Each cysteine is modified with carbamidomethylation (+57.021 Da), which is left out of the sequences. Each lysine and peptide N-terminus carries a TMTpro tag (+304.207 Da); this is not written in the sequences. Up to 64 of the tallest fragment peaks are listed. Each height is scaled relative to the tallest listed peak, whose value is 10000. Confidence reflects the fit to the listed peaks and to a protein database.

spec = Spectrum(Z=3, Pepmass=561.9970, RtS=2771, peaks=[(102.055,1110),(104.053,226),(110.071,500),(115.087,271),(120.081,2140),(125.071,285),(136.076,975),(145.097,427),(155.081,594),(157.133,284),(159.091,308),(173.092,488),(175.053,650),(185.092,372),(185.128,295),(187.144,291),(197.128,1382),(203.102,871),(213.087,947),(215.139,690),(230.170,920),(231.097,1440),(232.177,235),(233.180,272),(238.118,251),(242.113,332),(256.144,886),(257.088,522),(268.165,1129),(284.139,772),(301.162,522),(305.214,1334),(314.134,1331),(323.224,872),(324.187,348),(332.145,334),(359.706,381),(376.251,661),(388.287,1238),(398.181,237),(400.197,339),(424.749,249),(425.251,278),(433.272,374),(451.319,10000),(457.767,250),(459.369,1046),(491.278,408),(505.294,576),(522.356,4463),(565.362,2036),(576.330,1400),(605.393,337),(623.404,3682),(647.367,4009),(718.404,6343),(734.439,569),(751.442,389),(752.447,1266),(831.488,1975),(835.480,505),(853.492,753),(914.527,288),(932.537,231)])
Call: AEAAALTETAK
Confidence: 0.99
Alternative assignments: -
Monoisotopic mass: 1682.9700 Da; Mass error: -0.5 ppm; Share of listed intensity explained: 71%; Bond coverage: 10 of 10; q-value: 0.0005; From protein: ATP-binding cassette sub-family C member 4 (ABCC4, O15439); Organism: Homo sapiens; Stretches of unproven order: none
Fragment annotation: 102.055 -> imm. E, 145.097 -> int(TA-CO), 155.081 -> int(TA-H2O), 157.133 -> int(AL-CO), 173.092 -> int(TA), 185.128 -> int(AL), 187.144 -> int(LT-CO), 197.128 -> int(LT-H2O), 203.102 -> int(TE-CO), 213.087 -> int(TE-H2O), 215.139 -> int(LT), 231.097 -> int(TE), 305.214 -> intact tag, 314.134 -> int(TET-H2O), 332.145 -> int(TET), 376.251 -> b1, 451.319 -> y1, 505.294 -> b2, 522.356 -> y2, 576.330 -> b3, 605.393 -> y3-H2O, 623.404 -> y3, 647.367 -> b4, 718.404 -> b5, 734.439 -> y4-H2O, 752.447 -> y4, 831.488 -> b6, 835.480 -> y5-H2O, 853.492 -> y5, 914.527 -> b7-H2O, 932.537 -> b7

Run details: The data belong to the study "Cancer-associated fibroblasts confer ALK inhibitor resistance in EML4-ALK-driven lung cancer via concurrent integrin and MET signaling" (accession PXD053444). Sample: Homo sapiens. Recorded for this sample: run type: fraction series; extract: whole proteome (no phospho-enrichment); tmt channels: vehicle (DMSO) or ALK inhibitor (AL1), monoculture or coculture with fibroblasts, 4 replicates each; fraction: 11. Digestion was done with trypsin. Fragmentation by HCD; spectra measured on Q Exactive.